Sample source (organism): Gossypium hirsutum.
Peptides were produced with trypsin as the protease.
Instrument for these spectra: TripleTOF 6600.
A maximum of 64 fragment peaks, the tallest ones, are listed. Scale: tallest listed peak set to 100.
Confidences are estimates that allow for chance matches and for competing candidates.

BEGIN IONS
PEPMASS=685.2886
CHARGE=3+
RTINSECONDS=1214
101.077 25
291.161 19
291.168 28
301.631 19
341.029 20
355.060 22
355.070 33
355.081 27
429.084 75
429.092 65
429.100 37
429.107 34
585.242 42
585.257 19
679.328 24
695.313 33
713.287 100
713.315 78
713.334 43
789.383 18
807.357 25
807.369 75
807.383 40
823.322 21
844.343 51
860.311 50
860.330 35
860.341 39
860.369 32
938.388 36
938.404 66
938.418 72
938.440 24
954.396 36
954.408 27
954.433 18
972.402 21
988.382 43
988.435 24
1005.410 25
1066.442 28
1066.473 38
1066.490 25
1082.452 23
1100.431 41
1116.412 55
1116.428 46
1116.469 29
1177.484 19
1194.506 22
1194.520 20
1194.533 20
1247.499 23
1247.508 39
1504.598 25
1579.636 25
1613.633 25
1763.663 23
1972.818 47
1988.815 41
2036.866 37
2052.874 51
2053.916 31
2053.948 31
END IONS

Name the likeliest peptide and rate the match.
HATM(ox)QQM(ox)QQMQEQMGSK (0.95)

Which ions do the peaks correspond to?
713.315 b6, 807.369 y7, 938.404 y8, 988.382 b8, 585.242 b5, 860.341 b7, 1066.473 y9, 954.396 b16++, 1116.469 b9, 291.168 y3, 1504.598 b12, 1579.636 y13-H2O, 1247.499 b10, 1763.663 b14, 1194.520 y10, 1177.484 y10-NH3

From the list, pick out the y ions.
y3, y7, y8, y9 and y10.

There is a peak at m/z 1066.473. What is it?
What appears at m/z 1066.473 is y9, namely the last 9 residues (QMQEQMGSK), charge 1+.

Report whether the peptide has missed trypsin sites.
Count: 0.

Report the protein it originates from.
2S albumin storage protein (Mat5-D, Q39787), residues 91 to 107.